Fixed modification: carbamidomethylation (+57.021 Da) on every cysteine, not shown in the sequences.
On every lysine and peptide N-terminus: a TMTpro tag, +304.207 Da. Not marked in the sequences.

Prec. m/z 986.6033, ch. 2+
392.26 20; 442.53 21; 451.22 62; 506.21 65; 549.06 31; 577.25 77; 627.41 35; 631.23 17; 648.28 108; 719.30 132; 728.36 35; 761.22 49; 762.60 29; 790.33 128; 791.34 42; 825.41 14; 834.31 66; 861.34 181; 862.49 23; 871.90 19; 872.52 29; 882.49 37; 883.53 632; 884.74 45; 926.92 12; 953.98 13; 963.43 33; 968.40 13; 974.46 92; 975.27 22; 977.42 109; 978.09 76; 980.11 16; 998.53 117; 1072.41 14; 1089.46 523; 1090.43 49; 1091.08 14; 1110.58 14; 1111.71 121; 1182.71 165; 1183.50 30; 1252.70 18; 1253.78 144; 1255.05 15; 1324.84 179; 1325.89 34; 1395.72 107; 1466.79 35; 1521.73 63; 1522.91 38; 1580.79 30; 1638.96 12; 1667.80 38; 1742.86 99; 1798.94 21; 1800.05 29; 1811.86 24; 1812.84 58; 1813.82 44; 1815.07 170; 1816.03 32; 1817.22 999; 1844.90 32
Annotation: 451.22 y1, 883.53 y2, 998.53 y3, 1111.71 y4, 1182.71 y5, 1253.78 y6, 627.41 y6(2+), 1324.84 y7, 1395.72 y8, 1466.79 y9, 1580.79 y10, 392.26 b1, 506.21 b2, 577.25 b3, 648.28 b4, 719.30 b5, 790.33 b6, 861.34 b7, 974.46 b8, 1089.46 b9, 1521.73 b10, 631.23 b4-NH3, 977.42 prec-H2O(2+), 791.34 b6 M+1, 862.49 b7 M+1, 975.27 b8 M+1, 1090.43 b9 M+1, 1325.89 y7 M+1, 1522.91 b10 M+1
Peptide call: SNAAAAALDKK, confident
Modifications: only the fixed ones; Elemental formula: C68[13C]21H153N17[15N]6O25; Theoretical neutral mass: 1971.1935 Da; Precursor mass error: -0.7 ppm; Bonds covered: 10 of 10; Precursor neutral mass: 1971.192 Da; Order not shown by the fragments: none

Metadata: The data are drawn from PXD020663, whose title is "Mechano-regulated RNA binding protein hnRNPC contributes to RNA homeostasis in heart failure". The sample analysed here came from Homo sapiens. Enzymatic digestion was performed using trypsin. Spectra from Orbitrap Fusion Lumos, fragmentation method CID. MS2 resolution: low (0.5 m/z tolerance).